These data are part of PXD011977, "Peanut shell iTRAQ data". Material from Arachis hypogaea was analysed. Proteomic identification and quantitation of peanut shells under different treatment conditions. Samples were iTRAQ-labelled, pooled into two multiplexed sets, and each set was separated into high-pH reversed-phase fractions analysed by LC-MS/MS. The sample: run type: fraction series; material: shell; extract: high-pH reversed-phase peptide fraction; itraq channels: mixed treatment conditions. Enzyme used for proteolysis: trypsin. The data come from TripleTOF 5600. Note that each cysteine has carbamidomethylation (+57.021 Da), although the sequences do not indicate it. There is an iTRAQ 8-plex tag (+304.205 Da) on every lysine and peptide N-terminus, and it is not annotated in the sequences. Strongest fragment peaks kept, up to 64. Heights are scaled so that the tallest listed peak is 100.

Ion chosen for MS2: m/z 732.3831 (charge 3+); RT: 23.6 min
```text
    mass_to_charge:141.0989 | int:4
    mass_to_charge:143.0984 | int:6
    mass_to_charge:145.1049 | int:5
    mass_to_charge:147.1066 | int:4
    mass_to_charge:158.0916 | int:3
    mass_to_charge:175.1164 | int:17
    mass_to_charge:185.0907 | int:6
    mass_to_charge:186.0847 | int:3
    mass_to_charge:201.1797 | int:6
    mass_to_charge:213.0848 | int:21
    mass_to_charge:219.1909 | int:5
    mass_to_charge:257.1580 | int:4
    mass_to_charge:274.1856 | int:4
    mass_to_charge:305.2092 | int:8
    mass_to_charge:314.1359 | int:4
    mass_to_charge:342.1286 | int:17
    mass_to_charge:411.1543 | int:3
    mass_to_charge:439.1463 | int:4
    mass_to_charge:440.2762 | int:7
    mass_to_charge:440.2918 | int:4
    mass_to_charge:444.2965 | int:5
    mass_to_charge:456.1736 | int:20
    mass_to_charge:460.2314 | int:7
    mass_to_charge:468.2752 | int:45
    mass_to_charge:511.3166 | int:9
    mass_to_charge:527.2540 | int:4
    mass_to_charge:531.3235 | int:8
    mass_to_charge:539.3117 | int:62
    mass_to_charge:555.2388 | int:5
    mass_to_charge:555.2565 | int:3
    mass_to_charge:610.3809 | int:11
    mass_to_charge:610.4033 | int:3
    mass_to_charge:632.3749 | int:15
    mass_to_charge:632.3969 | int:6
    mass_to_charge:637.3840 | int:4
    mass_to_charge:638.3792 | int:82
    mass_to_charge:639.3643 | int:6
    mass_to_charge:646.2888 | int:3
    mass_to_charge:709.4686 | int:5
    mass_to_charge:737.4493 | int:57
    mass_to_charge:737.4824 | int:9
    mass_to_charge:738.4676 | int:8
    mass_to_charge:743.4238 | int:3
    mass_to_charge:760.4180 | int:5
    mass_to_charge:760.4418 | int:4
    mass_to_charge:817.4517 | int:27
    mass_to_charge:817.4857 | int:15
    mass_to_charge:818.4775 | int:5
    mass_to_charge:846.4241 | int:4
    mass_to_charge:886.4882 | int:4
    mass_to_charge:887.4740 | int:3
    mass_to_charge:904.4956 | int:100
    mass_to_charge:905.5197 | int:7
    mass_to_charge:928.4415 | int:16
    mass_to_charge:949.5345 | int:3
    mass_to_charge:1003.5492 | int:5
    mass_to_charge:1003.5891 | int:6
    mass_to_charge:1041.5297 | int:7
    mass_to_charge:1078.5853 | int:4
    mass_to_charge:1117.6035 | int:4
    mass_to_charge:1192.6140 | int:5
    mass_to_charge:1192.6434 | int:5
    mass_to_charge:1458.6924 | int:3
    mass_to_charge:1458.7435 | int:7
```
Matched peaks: y1-NH3 (158.0916) | y1 (175.1164) | PD-CO internal (185.0907) | PD internal (213.0848) | y2-NH3 (257.1580) | y2 (274.1856) | PDE internal (342.1286) | a1 (440.2762) | y4 (444.2965) | PDEN internal (456.1736) | b1 (468.2752) | a2 (511.3166) | y5 (531.3235) | b2 (539.3117) | PDENV internal (555.2388) | a3 (610.3809) | y6 (632.3749) | b3 (638.3792) | b4 (737.4493) | y7 (760.4418) | y8 (817.4517) | y9-H2O (886.4882) | y9-NH3 (887.4740) | y9 (904.4956) | b6 (949.5345) | y10 (1003.5492) | b7 (1078.5853) | y11 (1117.6035) | b8 (1192.6140) | y14 (1458.7435)
ID: YAVVPDENVSGQTSGLVR, probability 99%
Modified residues: only the fixed ones | Formula: C88[13C]7H155N26[15N]O32 | Monoisotopic mass: 2194.1537 Da | Precursor error: -11.9 ppm | Matched intensity: 75% | Cleavages seen: 15 of 17 | Order not shown by the fragments: P5-D6, G15-L16